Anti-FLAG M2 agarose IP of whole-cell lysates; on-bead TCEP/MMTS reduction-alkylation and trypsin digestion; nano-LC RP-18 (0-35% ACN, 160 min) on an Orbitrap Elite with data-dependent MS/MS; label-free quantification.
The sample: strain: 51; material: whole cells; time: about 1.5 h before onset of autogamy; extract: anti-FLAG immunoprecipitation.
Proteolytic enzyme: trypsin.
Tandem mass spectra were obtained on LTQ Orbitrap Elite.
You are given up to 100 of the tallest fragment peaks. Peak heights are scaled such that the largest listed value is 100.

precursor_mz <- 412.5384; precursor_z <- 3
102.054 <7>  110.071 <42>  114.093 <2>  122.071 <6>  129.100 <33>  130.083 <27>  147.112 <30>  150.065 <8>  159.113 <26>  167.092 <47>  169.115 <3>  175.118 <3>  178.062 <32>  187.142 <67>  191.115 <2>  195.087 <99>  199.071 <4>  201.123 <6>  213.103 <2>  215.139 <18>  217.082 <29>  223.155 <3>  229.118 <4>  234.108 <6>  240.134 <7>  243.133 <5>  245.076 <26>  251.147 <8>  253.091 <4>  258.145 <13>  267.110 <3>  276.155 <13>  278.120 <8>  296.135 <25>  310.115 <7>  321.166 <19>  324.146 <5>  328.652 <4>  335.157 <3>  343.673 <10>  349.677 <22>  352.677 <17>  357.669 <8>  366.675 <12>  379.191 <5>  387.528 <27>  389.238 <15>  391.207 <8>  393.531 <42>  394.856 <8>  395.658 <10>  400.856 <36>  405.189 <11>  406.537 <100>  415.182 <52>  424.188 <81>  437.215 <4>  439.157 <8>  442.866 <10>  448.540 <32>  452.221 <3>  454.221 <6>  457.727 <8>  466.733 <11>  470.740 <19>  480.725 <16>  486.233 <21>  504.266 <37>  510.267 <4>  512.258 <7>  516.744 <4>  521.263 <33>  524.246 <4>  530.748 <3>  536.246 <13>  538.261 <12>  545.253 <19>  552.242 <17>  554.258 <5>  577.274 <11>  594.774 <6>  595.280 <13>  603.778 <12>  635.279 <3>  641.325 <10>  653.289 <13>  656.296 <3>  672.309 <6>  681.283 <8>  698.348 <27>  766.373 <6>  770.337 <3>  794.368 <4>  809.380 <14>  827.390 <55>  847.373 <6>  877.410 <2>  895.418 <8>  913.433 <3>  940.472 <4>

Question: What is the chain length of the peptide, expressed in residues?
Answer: 11 residues in total.

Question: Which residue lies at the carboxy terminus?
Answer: Lysine, i.e. K.

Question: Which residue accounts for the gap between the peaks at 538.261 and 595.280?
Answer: Difference 57.019, in line with glycine (G) (residue mass 57.021).

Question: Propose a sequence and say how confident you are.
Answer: GHTIEGHDIEK
Estimated probability: 99%
Other candidates: -

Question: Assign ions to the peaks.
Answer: p-H2O+++ at 406.54, b2 at 195.09, b8++ at 424.19, int TI-CO at 187.14, y7 at 827.39, b8-H2O++ at 415.18, a2 at 167.09, imm H at 110.07, y10+++ at 393.53, y4 at 504.27, y9++ at 521.26, y1 at 147.11, y6 at 698.35, b3 at 296.14, y6++ at 349.68, y8++ at 470.74, y5++ at 321.17, b10++ at 545.25, int TI at 215.14, b9++ at 480.73, y3 at 389.24, y7-H2O at 809.38, y2 at 276.16, b6 at 595.28, y2-H2O at 258.15, b10-H2O++ at 536.25, b7++ at 366.68, b5 at 538.26, y7-H2O++ at 405.19, b6-H2O at 577.27, y5 at 641.33, b7-H2O++ at 357.67, int EGHD at 439.16, b4-H2O at 391.21, y9-H2O++ at 512.26, imm E at 102.05, int GHD at 310.12, int DI-CO at 201.12, b8 at 847.37, int IE at 243.13, int IEGH at 437.22, int DI at 229.12, a5 at 510.27, y8 at 940.47, int HD at 253.09